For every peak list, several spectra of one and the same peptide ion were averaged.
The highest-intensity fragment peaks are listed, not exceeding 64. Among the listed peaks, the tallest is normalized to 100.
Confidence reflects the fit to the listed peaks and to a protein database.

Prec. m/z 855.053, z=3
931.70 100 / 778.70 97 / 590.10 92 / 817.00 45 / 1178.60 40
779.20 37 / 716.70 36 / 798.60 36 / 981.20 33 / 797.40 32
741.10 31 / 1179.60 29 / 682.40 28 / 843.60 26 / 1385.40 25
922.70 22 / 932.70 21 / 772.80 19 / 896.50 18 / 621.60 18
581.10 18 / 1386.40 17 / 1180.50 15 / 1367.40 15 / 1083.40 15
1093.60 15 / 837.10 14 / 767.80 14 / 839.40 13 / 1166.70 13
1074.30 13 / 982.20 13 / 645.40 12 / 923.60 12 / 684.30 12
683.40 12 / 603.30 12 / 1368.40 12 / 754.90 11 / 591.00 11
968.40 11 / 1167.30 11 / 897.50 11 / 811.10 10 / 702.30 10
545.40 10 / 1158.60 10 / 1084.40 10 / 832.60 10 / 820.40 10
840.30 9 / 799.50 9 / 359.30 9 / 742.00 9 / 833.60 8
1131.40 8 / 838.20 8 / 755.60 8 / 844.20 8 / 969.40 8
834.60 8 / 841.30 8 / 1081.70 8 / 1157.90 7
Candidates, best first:
* DDADWVHEDSSQPGQVDHTLVGR | 0.99
Modified residues: none
Formula: C107H159N33O41
Bonds covered: 16 of 22
Source protein: Meprin A subunit alpha (Mep1a, Q64230)
Protein positions: 286-308
Taxon: Rattus norvegicus
Stretches of unproven order: S10-Q12, G14-Q15, T19-V21, G22-R23
Explained peaks: y5 at 545.40; y11^2 at 590.10; b5 at 603.30; y17^3 at 621.60; y6 at 682.40; y6 isotope at 683.40; b6-H2O or b12-H2O^2 at 684.30; b6 at 702.30; y19^3 at 716.70; y14^2 at 741.10; y20^3 at 754.90; y21^3 at 778.70; y7 at 797.40; y15^2 at 798.60; y22^3 at 817.00; b7 at 839.40; y8 at 896.50; y8 isotope at 897.50; y17^2 at 931.70; b8 at 968.40; b8 isotope at 969.40; y18^2 at 981.20; y19^2 at 1074.30; y10 at 1081.70; b9 at 1083.40; b9 isotope at 1084.40; y20^2 at 1131.40; b21^2 at 1166.70; y21^2 at 1167.30; y11 at 1178.60; y11 isotope at 1179.60; b12 at 1385.40; b12 isotope at 1386.40

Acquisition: The analysed material came from Rattus norvegicus. Fragmentation was carried out by CID. Fragments were measured at unit resolution, so match them within 0.5 m/z.